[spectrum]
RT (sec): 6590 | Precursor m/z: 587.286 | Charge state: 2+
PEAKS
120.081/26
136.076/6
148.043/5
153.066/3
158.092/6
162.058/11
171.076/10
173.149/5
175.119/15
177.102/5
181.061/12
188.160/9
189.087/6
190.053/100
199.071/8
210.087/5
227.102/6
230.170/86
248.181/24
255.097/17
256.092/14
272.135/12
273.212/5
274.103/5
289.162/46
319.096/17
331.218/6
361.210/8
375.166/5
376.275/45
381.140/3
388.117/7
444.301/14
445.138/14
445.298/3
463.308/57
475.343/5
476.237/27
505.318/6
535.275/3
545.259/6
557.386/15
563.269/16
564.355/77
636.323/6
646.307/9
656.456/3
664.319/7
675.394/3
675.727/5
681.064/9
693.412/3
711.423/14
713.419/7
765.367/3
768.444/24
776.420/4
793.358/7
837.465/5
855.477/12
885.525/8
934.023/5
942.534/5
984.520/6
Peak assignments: 120.081 (immonium F); 162.058 (a1); 171.076 (internal TS-18); 189.087 (internal TS); 190.053 (b1); 230.170 (tag ion); 255.097 (b2-64); 256.092 (internal ESG-18); 274.103 (internal ESG); 319.096 (b2); 376.275 (y1); 388.117 (b3-18); 445.138 (b4-18); 445.298 (y2-18); 463.308 (y2); 564.355 (y3); 693.412 (y4-18); 711.423 (y4); 768.444 (y5); 837.465 (y6-18); 855.477 (y6); 984.520 (y7)
Proposed peptide: [Acetyl]-M[Oxidation]ESGFTSK[TMT6plex]
Probability: 99%
Could also be: none found
Monoisotopic mass: 1172.5586 Da
Share of listed intensity explained: 60%
Bond coverage: 7 of 7
Source protein: Nicotinamide N-methyltransferase (NNMT, P40261)
Protein's organism: Homo sapiens

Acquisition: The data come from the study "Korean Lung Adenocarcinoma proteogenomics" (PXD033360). The specimen is from Homo sapiens. Sample conditions: material: lung tissue; clinical group: never-smoker lung adenocarcinoma without EGFR or ALK alteration; extract: tryptic peptides, high-pH reversed-phase fraction, global proteome; fraction: 2. The peptides result from digestion with trypsin. Mass spectrometer: Q Exactive. Fragmentation method: HCD.